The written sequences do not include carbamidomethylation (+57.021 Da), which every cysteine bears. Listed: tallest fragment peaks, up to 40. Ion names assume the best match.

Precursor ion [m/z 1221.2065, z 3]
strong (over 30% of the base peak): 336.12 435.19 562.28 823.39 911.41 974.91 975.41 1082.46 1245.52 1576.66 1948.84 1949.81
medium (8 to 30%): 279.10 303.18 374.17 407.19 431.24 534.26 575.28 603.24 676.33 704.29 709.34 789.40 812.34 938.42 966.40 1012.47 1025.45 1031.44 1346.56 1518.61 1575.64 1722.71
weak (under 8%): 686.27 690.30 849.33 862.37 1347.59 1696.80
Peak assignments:
| m/z | ion |
|---|---|
| 279.10 | b2 |
| 303.18 | y2 |
| 336.12 | b3 |
| 374.17 | internal PEF |
| 407.19 | a4 |
| 431.24 | y3 |
| 435.19 | b4 |
| 534.26 | b5 |
| 562.28 | y4 |
| 603.24 | internal PEFGGD |
| 709.34 | y5 |
| 812.34 | b7 |
| 823.39 | y6 |
| 911.41 | b8 |
| 938.42 | y7 |
| 966.40 | y17-NH3(2+) |
| 974.91 | y17(2+) |
| 975.41 | y17(2+)+i |
| 1012.47 | b9 |
| 1025.45 | y8 |
| 1031.44 | y18(2+) |
| 1082.46 | y9 |
| 1245.52 | y10 |
| 1346.56 | y11 |
| 1518.61 | y13 |
| 1575.64 | y14 |
| 1722.71 | y15 |
Likeliest peptide: N(+0.98)YGVVYDVTSWTDVLPEFGGDTYGSDNFMQQR
Chance of being right: 0.98
Modifications: deamidation on N1 | Molecular formula: C163H229N39O56S | Calculated mass: 3660.5991 Da | Error: -0.4 ppm | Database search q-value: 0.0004 | Source protein: Outer membrane porin C (ompC, Q8XE41) | Observed mass: 3660.598 Da

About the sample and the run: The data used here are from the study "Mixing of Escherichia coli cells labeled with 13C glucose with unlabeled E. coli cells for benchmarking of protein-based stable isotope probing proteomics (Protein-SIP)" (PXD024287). The sample was obtained from Escherichia coli. Experimental condition: strain: K-12; material: cell pellet; medium: M9 minimal medium with glucose. Enzymatic digestion was performed using trypsin. The fragmentation method was HCD, and the measurements were made on Q Exactive Plus.